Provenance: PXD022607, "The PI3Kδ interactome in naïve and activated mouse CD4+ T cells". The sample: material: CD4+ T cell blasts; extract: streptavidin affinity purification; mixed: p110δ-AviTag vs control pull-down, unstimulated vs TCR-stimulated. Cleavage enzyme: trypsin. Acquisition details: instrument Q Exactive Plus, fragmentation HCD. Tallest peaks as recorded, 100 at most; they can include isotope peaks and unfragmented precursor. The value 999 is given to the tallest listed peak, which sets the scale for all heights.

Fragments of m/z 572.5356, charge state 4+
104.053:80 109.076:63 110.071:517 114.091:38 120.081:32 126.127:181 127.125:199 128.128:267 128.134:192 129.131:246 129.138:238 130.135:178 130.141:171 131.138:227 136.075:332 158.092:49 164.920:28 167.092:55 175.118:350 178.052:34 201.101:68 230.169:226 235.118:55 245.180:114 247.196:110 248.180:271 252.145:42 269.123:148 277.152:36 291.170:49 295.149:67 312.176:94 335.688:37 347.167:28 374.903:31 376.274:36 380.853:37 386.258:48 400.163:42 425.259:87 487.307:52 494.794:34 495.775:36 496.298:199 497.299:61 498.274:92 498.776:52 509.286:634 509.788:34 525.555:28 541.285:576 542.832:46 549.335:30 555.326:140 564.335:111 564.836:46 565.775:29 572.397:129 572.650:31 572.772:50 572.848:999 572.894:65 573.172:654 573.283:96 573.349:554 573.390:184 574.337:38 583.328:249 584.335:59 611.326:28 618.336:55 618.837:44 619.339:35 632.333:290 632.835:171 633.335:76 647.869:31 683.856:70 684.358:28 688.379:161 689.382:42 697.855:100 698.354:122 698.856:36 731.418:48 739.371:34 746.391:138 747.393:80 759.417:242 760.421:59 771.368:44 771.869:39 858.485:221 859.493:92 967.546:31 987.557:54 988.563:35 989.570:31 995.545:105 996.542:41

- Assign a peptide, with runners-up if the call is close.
    [TMT6plex]-GVTSNAVHPGNMM[Oxidation]YSAIHR, 0.90
  [TMT6plex]-GVTSNAVHPGNM[Oxidation]MYSAIHR, 0.10
The doubt is over which residue is modified.

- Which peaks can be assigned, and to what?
  104.053 (imm(M)), 110.071 (imm(H)), 126.127 (reporter ion), 127.125 (reporter ion), 128.128 (reporter ion), 128.134 (reporter ion), 129.131 (reporter ion), 129.138 (reporter ion), 130.135 (reporter ion), 130.141 (reporter ion), 131.138 (reporter ion), 136.075 (imm(Y)), 158.092 (y1-NH3), 175.118 (y1), 230.169 (whole tag), 235.118 (internal HP), 269.123 (internal PGN), 295.149 (y2-NH3), 312.176 (y2), 386.258 (b2), 400.163 (internal PGNM), 425.259 (y3), 487.307 (b3), 496.298 (y4), 497.299 (y4 13C), 498.274 (b8++), 498.776 (b8++ 13C), 574.337 (b4), 583.328 (y5), 584.335 (y5 13C), 632.333 (b11++), 632.835 (b11++ 13C), 633.335 (b11++ 13C2), 688.379 (b5), 689.382 (b5 13C), 697.855 (b12++), 698.354 (b12++ 13C), 698.856 (b12++ 13C2), 731.418 (a6), 746.391 (y6), 747.393 (y6 13C), 759.417 (b6), 760.421 (b6 13C), 771.368 (b13++), 771.869 (b13++ 13C), 858.485 (b7), 859.493 (b7 13C), 967.546 (a8), 995.545 (b8), 996.542 (b8 13C)

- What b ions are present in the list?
  b2, b3, b4, b5, b6, b7, b8, b11, b12 and b13.

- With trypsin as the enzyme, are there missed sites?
  Missed sites: 0.

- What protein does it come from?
  WW domain-containing oxidoreductase (Wwox, Q91WL8), residues 315 to 333.